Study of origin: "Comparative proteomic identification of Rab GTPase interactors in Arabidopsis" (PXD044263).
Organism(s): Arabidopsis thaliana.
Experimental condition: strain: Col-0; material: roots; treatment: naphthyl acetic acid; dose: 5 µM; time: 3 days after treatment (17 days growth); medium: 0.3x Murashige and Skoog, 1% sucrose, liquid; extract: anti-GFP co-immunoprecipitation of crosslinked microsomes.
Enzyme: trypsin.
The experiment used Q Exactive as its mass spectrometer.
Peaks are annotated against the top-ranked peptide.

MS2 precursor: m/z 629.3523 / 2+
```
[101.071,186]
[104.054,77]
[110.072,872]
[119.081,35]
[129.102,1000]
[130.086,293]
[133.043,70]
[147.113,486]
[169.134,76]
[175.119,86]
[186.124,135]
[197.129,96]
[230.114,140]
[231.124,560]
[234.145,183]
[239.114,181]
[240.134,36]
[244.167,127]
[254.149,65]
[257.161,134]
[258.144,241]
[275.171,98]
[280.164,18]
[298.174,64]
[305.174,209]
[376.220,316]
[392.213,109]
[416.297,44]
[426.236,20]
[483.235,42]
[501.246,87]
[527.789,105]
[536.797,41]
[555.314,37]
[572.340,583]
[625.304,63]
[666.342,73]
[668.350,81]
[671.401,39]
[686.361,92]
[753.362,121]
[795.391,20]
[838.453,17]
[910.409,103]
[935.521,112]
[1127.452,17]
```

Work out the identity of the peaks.
y1 at 147.113, y2 at 275.171, y3 at 376.220, y5 at 572.340, y8 at 935.521, y9(2+) at 536.797, b2 at 186.124, b6 at 686.361, b7(2+) at 392.213, y1-18 at 129.102, y1-17 at 130.086, y2-18 at 257.161, y2-17 at 258.144, y5-17 at 555.314, y9-18(2+) at 527.789, b3-18 at 305.174, b6-18 at 668.350, internal VP-28 at 169.134, internal VP at 197.129, internal TQ at 230.114, internal HT at 239.114, internal PVT-18 at 280.164, internal PVT at 298.174, internal PVTQ at 426.236, internal HTYV at 501.246, immonium Q at 101.071, immonium H at 110.072

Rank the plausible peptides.
GKHTYVPVTQK (high, 99%)

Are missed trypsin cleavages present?
After K2; 1 in total.

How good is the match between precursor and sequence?
The expected m/z is 629.3511, making the error +1.8 ppm.

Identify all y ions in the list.
y1, y2, y3, y5, y8 and y9.

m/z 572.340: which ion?
What appears at m/z 572.340 is y5, namely the last 5 residues (PVTQK), charge 1+.